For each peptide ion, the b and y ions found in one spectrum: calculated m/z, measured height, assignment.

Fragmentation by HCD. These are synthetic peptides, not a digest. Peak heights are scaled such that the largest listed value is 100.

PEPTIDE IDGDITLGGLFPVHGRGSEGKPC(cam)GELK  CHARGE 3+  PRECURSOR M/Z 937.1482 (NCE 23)
147.113;2 [y1] / 229.118;7 [b2] / 260.197;2 [y2] / 286.140;2 [b3] / 401.167;31 [b4] / 514.251;7 [b5] /
615.298;12 [b6] / 687.843;7 [y13 2+] / 703.344;7 [y6] / 728.383;6 [b7] / 756.373;8 [y14 2+] / 785.404;2 [b8] /
824.944;1 [b16 2+] / 842.425;5 [b9] / 854.433;31 [y16 2+] / 888.461;7 [y8] / 927.968;32 [y17 2+] / 955.509;3 [b10] /
984.510;7 [y18 2+] / 1013.020;23 [y19 2+] / 1017.503;1 [y9] / 1041.531;100 [y20 2+] / 1054.050;4 [b21 2+] / 1098.073;36 [y21 2+] /
1102.577;3 [b22 2+] / 1102.578;3 [b11] / 1104.535;1 [y10] / 1148.597;61 [y22 2+] / 1161.557;2 [y11] / 1205.139;8 [y23 2+] /
1262.652;1 [y24 2+] / 1275.624;3 [b25 2+] / 1291.163;6 [y25 2+] / 1374.679;1 [y13] / 1435.758;2 [b14]

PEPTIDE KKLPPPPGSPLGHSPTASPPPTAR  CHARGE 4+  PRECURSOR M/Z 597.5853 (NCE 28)
129.102;12 [b2 2+] / 175.119;4 [y1] / 222.632;2 [y4 2+] / 234.171;2 [b4 2+] / 257.197;3 [b2] / 271.158;23 [y5 2+] /
282.697;38 [b5 2+] / 319.685;100 [y6 2+] / 331.223;66 [b6 2+] / 363.201;9 [y7 2+] / 370.281;13 [b3] / 379.750;8 [b7 2+] /
408.261;5 [b8 2+] / 444.257;34 [y4] / 451.777;18 [b9 2+] / 465.270;3 [b14 3+] / 467.334;4 [b4] / 495.932;2 [y15 3+] /
497.769;9 [y10 2+] / 531.303;6 [b16 3+] / 541.309;74 [y5] / 554.982;5 [b17 3+] / 556.845;2 [b11 2+] / 564.387;10 [b5] /
576.301;4 [y18 3+] / 583.993;4 [b18 3+] / 608.651;7 [y19 3+] / 609.815;3 [y12 2+] / 616.344;5 [b19 3+] / 638.362;60 [y6] /
641.002;3 [y20 3+] / 653.885;3 [b13 2+] / 673.353;10 [y21 3+] / 694.868;4 [y14 2+] / 697.401;14 [b14 2+] / 725.394;14 [y7] /
743.394;34 [y15 2+] / 786.910;7 [y16 2+] / 796.431;11 [y8] / 796.451;11 [b16 2+] / 815.421;18 [y17 2+] / 831.970;18 [b17 2+] /
863.947;89 [y18 2+] / 875.486;40 [b18 2+] / 902.546;8 [b9] / 912.474;15 [y19 2+] / 994.532;12 [y10] / 1081.564;4 [y11]

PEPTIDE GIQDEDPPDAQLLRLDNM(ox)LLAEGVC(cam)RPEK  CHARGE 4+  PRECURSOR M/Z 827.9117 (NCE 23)
147.113;1 [y1] / 171.113;13 [b2] / 299.171;17 [b3] / 414.198;7 [b4] / 423.219;1 [y7 2+] / 523.258;1 [y9 2+] /
543.241;8 [b5] / 579.800;1 [y10 2+] / 658.268;12 [b6] / 689.340;1 [y5] / 757.736;2 [y19 3+] / 824.395;4 [y14 2+] /
845.430;2 [y7] / 852.109;7 [y22 3+] / 884.460;100 [y23 3+] / 922.802;30 [y24 3+] / 965.816;11 [y25 3+] / 974.472;2 [y8] /
1004.158;32 [y26 3+] / 1045.510;1 [y9] / 1046.845;8 [y27 3+] / 1326.186;1 [y23 2+]

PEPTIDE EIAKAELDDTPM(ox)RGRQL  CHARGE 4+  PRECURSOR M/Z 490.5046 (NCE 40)
132.102;13 [y1] / 243.134;21 [b2] / 260.160;4 [y2] / 291.829;3 [y7 3+] / 314.171;10 [b3] / 315.196;12 [y5 2+] /
378.219;2 [b7 2+] / 388.713;12 [y6 2+] / 416.262;3 [y3] / 437.240;72 [y7 2+] / 442.266;8 [b4] / 473.283;28 [y4] /
487.764;100 [y8 2+] / 515.252;9 [b14 3+] / 545.277;57 [y9 2+] / 549.282;10 [y14 3+] / 602.791;54 [y10 2+] / 642.346;4 [b6] /
659.333;21 [y11 2+] / 723.854;15 [y12 2+] / 759.372;32 [y13 2+]

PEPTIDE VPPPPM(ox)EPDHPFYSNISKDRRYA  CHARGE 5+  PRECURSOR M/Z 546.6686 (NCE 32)
197.128;29 [b2] / 283.164;21 [y4 2+] / 294.181;7 [b3] / 340.677;5 [y5 2+] / 391.234;20 [b4] / 448.241;15 [y7 2+] /
488.287;26 [b5] / 504.783;9 [y8 2+] / 539.611;54 [y13 3+] / 561.804;15 [y9 2+] / 565.320;11 [y4] / 585.297;18 [y14 3+] /
605.320;28 [y10 2+] / 635.322;9 [b6] / 655.990;36 [y16 3+] / 686.852;39 [y11 2+] / 748.016;8 [y18 3+] / 760.386;35 [y12 2+] /
780.367;23 [y19 3+] / 808.913;100 [y13 2+] / 812.718;19 [y20 3+] / 877.442;14 [y14 2+] / 983.482;5 [y16 2+]

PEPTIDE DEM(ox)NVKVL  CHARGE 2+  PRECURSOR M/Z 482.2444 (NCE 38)
132.102;100 [y1] / 231.170;45 [y2] / 245.077;68 [b2] / 359.265;79 [y3] / 360.210;2 [y6 2+] / 392.112;63 [b3] /
458.334;13 [y4] / 506.155;53 [b4] / 572.377;10 [y5] / 605.224;46 [b5] / 719.412;10 [y6] / 832.387;5 [b7]

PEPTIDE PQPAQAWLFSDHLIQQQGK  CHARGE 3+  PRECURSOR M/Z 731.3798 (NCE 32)
147.113;5 [y1] / 204.134;11 [y2] / 226.119;100 [b2] / 323.171;2 [b3] / 332.193;10 [y3] / 394.208;3 [b4] /
460.251;9 [y4] / 476.272;5 [y8 2+] / 522.267;2 [b5] / 577.302;4 [y10 2+] / 588.310;17 [y5] / 593.304;4 [b6] /
650.836;5 [y11 2+] / 689.831;3 [b12 2+] / 701.394;17 [y6] / 707.378;7 [y12 2+] / 746.373;2 [b13 2+] / 779.383;2 [b7] /
800.418;7 [y13 2+] / 814.478;12 [y7] / 835.936;11 [y14 2+] / 892.468;5 [b8] / 899.965;6 [y15 2+] / 935.484;6 [y16 2+] /
951.537;10 [y8] / 984.010;47 [y17 2+] / 1039.536;2 [b9] / 1066.564;5 [y9] / 1153.596;15 [y10] / 1300.664;20 [y11] /
1413.749;13 [y12] / 1599.828;6 [y13] / 1670.865;4 [y14]

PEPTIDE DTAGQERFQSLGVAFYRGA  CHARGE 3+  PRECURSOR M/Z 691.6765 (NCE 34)
147.076;2 [y2] / 217.082;38 [b2] / 288.119;5 [b3] / 303.178;6 [y3] / 307.158;3 [y5 2+] / 342.677;2 [y6 2+] /
345.140;8 [b4] / 379.675;1 [b7 2+] / 466.241;30 [y4] / 473.199;2 [b5] / 517.239;4 [b9 2+] / 560.755;7 [b10 2+] /
613.309;67 [y5] / 645.807;4 [b12 2+] / 684.346;100 [y6] / 736.394;11 [y13 2+] / 758.343;8 [b7] / 783.415;21 [y7] /
800.915;19 [y14 2+] / 840.436;90 [y8] / 864.944;12 [y15 2+] / 893.455;68 [y16 2+] / 905.411;7 [b8] / 928.974;56 [y17 2+] /
953.520;11 [y9] / 1033.470;8 [b9] / 1040.552;14 [y10] / 1120.502;11 [b10] / 1168.611;2 [y11] / 1290.607;9 [b12] /
1315.679;2 [y12]

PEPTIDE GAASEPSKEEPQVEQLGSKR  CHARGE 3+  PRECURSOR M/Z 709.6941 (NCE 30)
175.119;9 [y1] / 200.103;9 [b3] / 280.679;2 [y5 2+] / 287.135;21 [b4] / 409.230;3 [y7 2+] / 416.178;20 [b5] /
447.267;16 [y4] / 458.764;3 [y8 2+] / 542.251;3 [b11 2+] / 560.352;11 [y5] / 571.320;23 [y10 2+] / 606.281;12 [b12 2+] /
655.815;4 [b13 2+] / 688.410;16 [y6] / 764.410;4 [y13 2+] / 807.926;5 [y14 2+] / 817.453;23 [y7] / 856.452;100 [y15 2+] /
916.521;15 [y8] / 920.974;13 [y16 2+] / 986.443;21 [b10] / 1141.632;14 [y10] / 1211.554;6 [b12] / 1310.622;3 [b13] /
1399.718;3 [y12]

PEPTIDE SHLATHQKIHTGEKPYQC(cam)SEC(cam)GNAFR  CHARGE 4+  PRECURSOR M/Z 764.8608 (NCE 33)
175.119;9 [y1] / 225.098;100 [b2] / 338.182;43 [b3] / 409.219;11 [b4] / 452.243;7 [b8 2+] / 510.267;7 [b5] /
564.289;12 [y5] / 647.326;7 [b6] / 724.320;18 [y6] / 744.803;10 [y12 2+] / 761.353;15 [y19 3+] / 849.725;14 [y21 3+] /
853.362;17 [y7] / 883.408;16 [y22 3+] / 907.087;22 [y23 3+] / 940.394;25 [y8] / 944.782;30 [y24 3+] / 952.407;26 [y16 2+] /
1020.936;24 [y17 2+] / 1100.425;23 [y9] / 1488.599;19 [y12]

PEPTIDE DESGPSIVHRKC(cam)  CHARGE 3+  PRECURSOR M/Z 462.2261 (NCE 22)
179.048;1 [y1] / 245.077;26 [b2] / 300.655;1 [y4 2+] / 307.143;1 [y2] / 332.109;3 [b3] / 350.190;1 [y5 2+] /
389.130;1 [b4] / 406.732;1 [y6 2+] / 463.245;1 [y3] / 498.774;10 [y8 2+] / 527.285;22 [y9 2+] / 570.801;100 [y10 2+] /
600.303;1 [y4] / 603.815;1 [b11 2+] / 635.322;1 [y11 2+] / 699.372;1 [y5] / 812.456;1 [y6] / 899.488;1 [y7]

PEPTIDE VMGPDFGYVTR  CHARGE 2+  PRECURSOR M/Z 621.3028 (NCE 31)
175.119;6 [y1] / 231.116;10 [b2] / 276.167;5 [y2] / 288.138;5 [b3] / 375.235;7 [y3] / 477.738;32 [y8 2+] /
506.248;14 [y9 2+] / 538.298;9 [y4] / 571.769;4 [y10 2+] / 595.320;42 [y5] / 742.388;44 [y6] / 857.415;28 [y7] /
954.468;19 [y8] / 1011.489;100 [y9] / 1142.530;9 [y10]

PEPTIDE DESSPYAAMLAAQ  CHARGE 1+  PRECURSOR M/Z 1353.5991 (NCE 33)
147.076;36 [y1] / 218.114;29 [y2] / 245.077;31 [b2] / 289.151;20 [y3] / 332.109;14 [b3] / 402.235;12 [y4] /
419.141;12 [b4] / 516.194;13 [b5] / 533.275;16 [y5] / 604.312;5 [y6] / 679.257;14 [b6] / 750.294;55 [b7] /
821.331;100 [b8] / 935.466;14 [y9] / 952.372;63 [b9] / 1065.456;21 [b10] / 1136.493;12 [b11]

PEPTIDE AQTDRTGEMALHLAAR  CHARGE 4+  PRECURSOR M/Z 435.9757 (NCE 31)
175.119;12 [y1] / 200.103;17 [b2] / 246.156;5 [y2] / 284.172;57 [y5 2+] / 301.151;1 [b3] / 317.193;35 [y3] /
340.714;11 [y6 2+] / 376.232;9 [y7 2+] / 430.277;74 [y4] / 441.753;11 [y8 2+] / 442.575;10 [y12 3+] / 480.917;10 [y13 3+] /
495.719;1 [b9 2+] / 506.274;2 [y9 2+] / 514.600;100 [y14 3+] / 534.785;3 [y10 2+] / 557.286;16 [y15 3+] / 567.336;51 [y5] /
585.308;2 [y11 2+] / 680.420;12 [y6] / 720.872;1 [y13 2+] / 751.457;6 [y7] / 882.498;1 [y8] / 990.431;2 [b9] /
1061.468;1 [b10]